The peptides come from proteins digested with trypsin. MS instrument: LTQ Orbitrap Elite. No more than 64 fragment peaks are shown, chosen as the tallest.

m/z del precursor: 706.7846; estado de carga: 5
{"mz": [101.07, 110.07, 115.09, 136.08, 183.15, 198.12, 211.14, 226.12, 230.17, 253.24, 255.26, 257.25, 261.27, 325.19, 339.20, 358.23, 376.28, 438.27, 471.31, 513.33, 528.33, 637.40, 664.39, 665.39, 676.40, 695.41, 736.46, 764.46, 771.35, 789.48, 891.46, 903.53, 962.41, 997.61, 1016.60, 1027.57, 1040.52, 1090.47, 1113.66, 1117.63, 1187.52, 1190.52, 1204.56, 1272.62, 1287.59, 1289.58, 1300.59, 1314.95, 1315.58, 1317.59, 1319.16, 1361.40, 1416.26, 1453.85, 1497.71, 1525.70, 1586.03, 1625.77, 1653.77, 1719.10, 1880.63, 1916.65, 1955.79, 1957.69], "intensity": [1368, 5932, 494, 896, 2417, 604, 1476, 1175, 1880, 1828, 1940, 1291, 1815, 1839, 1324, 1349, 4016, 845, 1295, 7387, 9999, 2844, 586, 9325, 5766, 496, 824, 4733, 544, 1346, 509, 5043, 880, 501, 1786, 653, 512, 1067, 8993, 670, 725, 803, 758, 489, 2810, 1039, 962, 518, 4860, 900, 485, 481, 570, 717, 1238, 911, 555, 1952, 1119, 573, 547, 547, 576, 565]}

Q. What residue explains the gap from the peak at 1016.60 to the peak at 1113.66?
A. Taking the difference yields 97.06, in agreement with proline (P), residue mass 97.05.

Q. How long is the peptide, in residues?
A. The peptide has 26 residues.

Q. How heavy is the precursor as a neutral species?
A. Applying (m/z − 1.00728) × 5 yields 3528.887 Da.

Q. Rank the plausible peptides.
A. [TMT6plex]-QLGHVPQQC[Carbamidomethyl]TRPMTSQPLQPINLYHK[TMT6plex]
Estimated confidence: 0.99

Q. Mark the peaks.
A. 376.28 (y1), 513.33 (y2), 676.40 (y3), 789.48 (y4), 903.53 (y5), 1016.60 (y6), 1113.66 (y7), 358.23 (b1), 471.31 (b2), 528.33 (b3), 665.39 (b4), 764.46 (b5), 1117.63 (b8), 637.40 (a4), 736.46 (a5), 183.15 (int. PL-CO), 198.12 (int. PQ-CO), 211.14 (int. PL), 226.12 (int. PQ), 325.19 (int. VPQ), 339.20 (int. QPL), 438.27 (int. PINL), 771.35 (int. PQQC[Carbamidomethyl]TR), 101.07 (imm. Q), 110.07 (imm. H), 136.08 (imm. Y), 230.17 (cleaved tag)

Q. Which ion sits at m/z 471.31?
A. What appears at m/z 471.31 is b2, namely the first 2 residues (QL), charge 1+.

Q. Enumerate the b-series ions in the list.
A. b1, b2, b3, b4, b5 and b8.

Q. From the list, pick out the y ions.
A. y1, y2, y3, y4, y5, y6 and y7.

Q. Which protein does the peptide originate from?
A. Microtubule-associated protein 1 (MGAL_10B001951, A0A8B6FCP0), residues 363 to 388.